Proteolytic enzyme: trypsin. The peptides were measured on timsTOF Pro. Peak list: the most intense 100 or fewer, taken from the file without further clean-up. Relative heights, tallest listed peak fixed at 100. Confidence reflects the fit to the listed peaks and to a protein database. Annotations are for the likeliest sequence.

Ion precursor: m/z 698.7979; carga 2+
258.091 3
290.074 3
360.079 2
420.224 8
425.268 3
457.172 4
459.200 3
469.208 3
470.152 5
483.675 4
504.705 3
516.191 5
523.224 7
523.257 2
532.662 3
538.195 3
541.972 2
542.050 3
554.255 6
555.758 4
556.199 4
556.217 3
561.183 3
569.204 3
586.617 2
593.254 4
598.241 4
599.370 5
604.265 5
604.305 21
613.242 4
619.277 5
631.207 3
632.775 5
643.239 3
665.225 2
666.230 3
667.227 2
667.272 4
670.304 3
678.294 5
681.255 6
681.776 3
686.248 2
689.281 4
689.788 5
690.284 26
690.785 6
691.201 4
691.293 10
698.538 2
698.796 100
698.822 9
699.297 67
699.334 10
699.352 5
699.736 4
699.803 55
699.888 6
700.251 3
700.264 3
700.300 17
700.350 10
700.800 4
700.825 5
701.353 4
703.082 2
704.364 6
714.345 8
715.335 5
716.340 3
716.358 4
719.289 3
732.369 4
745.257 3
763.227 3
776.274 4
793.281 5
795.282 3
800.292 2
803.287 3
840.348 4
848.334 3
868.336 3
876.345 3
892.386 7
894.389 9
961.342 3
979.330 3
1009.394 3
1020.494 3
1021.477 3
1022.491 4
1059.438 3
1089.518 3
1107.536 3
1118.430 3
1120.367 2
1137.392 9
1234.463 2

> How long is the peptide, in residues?
Its length is 11 residues.

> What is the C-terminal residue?
K, that is, lysine.

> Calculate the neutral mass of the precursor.
Using (m/z − 1.00728) × 2, the mass is 1395.581 Da.

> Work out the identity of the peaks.
420.224 y_3 +C[+57.0215]LK
604.305 y_5 +PS
732.369 y_6 +Q
892.386 y_7 +C[+57.0215]
1020.494 y_8 +K
1107.536 y_9 +S
554.255 y_9++
290.074 b_2 +C[+57.0215]E
665.225 b_5 +SKC[+57.0215]
793.281 b_6 +Q
1137.392 b_9 +PSC[+57.0215]
569.204 b_9++
714.345 y_6-H2O
715.335 y_6-NH3
1089.518 y_9-H2O
776.274 b_6-NH3
1120.367 b_9-NH3
689.788 precursor-H2O++
690.284 precursor-NH3++
698.796 precursor++
690.785 precursor-NH3++ 13C
699.297 precursor++ 13C
716.340 y_6-NH3 13C

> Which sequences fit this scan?
1. C[+57.0215]ESKC[+57.0215]QPSC[+57.0215]LK [99%]

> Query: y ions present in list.
y3, y5, y6, y7, y8 and y9.

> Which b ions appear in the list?
b2, b5, b6 and b9.

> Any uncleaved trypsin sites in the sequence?
1: after K4.

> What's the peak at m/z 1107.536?
For m/z 1107.536, the assignment is y_9: the last 9 residues (SKCQPSCLK), charge 1+.